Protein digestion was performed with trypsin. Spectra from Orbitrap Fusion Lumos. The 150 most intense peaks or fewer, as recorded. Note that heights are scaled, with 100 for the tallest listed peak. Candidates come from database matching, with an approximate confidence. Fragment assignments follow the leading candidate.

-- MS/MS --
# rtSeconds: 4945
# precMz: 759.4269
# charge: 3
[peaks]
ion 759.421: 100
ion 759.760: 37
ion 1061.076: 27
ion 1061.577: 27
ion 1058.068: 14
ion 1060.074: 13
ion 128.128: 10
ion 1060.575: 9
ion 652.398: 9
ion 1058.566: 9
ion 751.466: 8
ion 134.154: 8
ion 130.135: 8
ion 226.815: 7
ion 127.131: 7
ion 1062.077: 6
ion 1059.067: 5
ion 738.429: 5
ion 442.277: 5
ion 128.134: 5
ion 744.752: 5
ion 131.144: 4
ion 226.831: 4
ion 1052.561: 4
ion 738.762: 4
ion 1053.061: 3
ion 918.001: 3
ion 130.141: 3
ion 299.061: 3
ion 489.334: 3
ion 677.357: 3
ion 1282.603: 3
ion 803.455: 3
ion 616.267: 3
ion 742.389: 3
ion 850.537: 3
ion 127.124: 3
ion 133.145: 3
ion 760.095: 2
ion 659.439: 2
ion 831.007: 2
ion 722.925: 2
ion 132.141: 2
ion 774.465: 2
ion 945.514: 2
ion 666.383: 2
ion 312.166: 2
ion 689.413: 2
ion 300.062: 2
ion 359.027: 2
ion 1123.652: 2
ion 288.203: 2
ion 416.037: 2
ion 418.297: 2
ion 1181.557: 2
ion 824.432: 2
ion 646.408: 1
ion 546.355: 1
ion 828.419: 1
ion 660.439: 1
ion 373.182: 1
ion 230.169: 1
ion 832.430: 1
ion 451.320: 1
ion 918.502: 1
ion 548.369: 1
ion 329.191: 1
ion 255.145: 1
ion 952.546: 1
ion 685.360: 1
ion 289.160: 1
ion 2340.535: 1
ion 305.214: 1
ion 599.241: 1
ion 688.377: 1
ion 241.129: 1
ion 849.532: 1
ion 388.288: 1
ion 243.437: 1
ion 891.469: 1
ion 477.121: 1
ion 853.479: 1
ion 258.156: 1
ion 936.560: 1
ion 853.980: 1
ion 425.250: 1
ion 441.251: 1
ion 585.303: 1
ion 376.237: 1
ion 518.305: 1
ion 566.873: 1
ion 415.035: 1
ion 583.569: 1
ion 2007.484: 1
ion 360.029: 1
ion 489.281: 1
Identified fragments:
- 127.124: reporter
- 127.131: reporter
- 128.128: reporter
- 128.134: reporter
- 130.135: reporter
- 130.141: reporter
- 131.144: reporter
- 132.141: reporter
- 133.145: reporter
- 134.154: reporter
- 241.129: b2-NH3
- 255.145: y2-NH3
- 258.156: b2
- 305.214: tag ion
- 312.166: y3-NH3
- 329.191: y3
- 373.182: b3
- 425.250: y4-NH3
- 442.277: y4
- 599.241: b5-NH3
- 616.267: b5
- 666.383: b9(2+)
- 685.360: y6
- 689.413: y9(2+)
- 722.925: b10(2+)
- 759.421: parent(3+)
- 759.760: parent(3+) iso1
- 760.095: parent(3+) iso2
- 774.465: y11(2+)
- 828.419: b7
- 831.007: y12(2+)
- 832.430: y7
- 853.479: b12(2+)
- 853.980: b12(2+) iso1
- 918.001: b13(2+)
- 918.502: b13(2+) iso1
- 945.514: y8
- 952.546: y14(2+)
Peptide candidates: {"TRDNEIVAK(tmtpro)LFNELGPR": "99%"}
Elemental formula: C94[13C]7H167N27[15N]2O30
Monoisotopic mass: 2275.2609 Da
Error: -0.9 ppm
Share of listed intensity explained: 52%
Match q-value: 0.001
Precursor neutral mass: 2275.259 Da